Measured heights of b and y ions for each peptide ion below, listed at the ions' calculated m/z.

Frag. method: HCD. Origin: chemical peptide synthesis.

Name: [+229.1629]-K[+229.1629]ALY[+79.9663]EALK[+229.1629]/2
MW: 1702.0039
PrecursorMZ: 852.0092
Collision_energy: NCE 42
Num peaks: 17
376.276 98 y1
489.360 30 y2
507.793 4 b4(2+)
560.397 30 y3
572.314 11 b5(2+)
587.428 100 b1
607.833 6 b6(2+)
658.465 42 b2
689.440 14 y4
771.549 30 b3
932.469 6 y5
1014.579 5 b4
1045.553 7 y6
1116.590 13 y7
1143.622 13 b5
1214.659 9 b6
1327.743 5 b7

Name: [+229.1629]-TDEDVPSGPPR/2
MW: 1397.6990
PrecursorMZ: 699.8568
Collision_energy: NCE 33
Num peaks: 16
331.218 6 b1
369.224 5 y3
426.246 4 y4
446.245 24 b2
575.287 7 b3
610.331 21 y6
690.314 94 b4
709.399 100 y7
789.383 36 b5
824.426 8 y8
886.436 2 b6
953.469 18 y9
973.468 7 b7
1030.489 19 b8
1068.496 11 y10
1224.595 3 b10

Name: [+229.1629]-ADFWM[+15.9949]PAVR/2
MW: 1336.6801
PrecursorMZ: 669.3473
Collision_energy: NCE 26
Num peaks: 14
175.119 52 y1
274.187 2 y2
301.207 21 b1
416.234 100 b2
442.277 19 y4
563.303 14 b3
589.313 4 y5
749.382 25 b4
775.392 10 y6
896.417 46 b5
922.460 46 y7
1037.487 14 y8
1064.507 8 b7
1163.576 13 b8